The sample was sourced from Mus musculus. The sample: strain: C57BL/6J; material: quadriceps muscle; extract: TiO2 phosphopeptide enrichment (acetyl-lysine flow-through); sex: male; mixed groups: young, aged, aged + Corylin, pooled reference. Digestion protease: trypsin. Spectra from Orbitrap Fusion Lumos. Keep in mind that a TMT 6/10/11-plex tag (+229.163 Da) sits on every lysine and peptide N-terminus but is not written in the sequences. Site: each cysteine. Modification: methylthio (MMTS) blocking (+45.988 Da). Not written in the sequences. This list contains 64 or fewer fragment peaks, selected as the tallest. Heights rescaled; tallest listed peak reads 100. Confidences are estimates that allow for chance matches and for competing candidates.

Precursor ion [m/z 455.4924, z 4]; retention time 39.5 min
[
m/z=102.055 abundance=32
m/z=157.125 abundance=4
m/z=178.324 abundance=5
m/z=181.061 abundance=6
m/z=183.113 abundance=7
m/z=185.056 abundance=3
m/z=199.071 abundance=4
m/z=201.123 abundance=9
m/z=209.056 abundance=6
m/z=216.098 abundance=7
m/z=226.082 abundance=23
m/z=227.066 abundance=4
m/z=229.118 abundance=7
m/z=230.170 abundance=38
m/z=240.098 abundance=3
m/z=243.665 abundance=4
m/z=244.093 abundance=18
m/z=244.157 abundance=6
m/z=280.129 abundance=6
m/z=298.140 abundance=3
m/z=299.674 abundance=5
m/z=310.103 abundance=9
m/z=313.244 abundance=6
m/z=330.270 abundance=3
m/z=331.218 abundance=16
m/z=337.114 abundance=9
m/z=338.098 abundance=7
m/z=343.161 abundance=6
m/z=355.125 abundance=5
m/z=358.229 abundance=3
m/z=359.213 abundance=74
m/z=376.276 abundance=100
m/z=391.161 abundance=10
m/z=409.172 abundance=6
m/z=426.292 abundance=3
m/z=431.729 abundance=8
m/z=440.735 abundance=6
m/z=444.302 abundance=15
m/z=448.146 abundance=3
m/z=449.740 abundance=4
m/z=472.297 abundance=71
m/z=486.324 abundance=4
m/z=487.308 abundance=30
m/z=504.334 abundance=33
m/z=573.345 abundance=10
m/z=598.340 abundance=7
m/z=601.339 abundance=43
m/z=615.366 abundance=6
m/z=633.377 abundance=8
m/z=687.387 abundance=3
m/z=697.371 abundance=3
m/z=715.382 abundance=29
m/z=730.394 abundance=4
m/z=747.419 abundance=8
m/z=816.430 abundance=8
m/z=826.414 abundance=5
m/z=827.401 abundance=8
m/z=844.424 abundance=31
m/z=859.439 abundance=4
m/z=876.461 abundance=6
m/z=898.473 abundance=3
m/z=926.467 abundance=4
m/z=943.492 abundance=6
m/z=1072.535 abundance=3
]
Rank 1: ELENEVENEQK
Confidence: firm
Other contenders: none in contention
Calculated mass: 1817.9413 Da | Cleavages seen: 10 of 10 | Stretches of unproven order: none
Matched peaks: immonium E (102.055), internal EV-CO (201.123), internal EN-CO (216.098), internal EN-H2O (226.082), internal EV (229.118), intact tag (230.170), internal EN (244.093), y2-NH3++ (244.157), a1 (331.218), internal NEV (343.161), b1 (359.213), y1 (376.276), a2 (444.302), b2 (472.297), y2-H2O (486.324), y2-NH3 (487.308), y2 (504.334), a3 (573.345), b3 (601.339), y3-H2O (615.366), y3 (633.377), a4 (687.387), b4-H2O (697.371), b4 (715.382), y4-NH3 (730.394), y4 (747.419), a5 (816.430), b5-H2O (826.414), b5-NH3 (827.401), b5 (844.424), y5-NH3 (859.439), y5 (876.461), b6-NH3 (926.467), b6 (943.492), b7 (1072.535)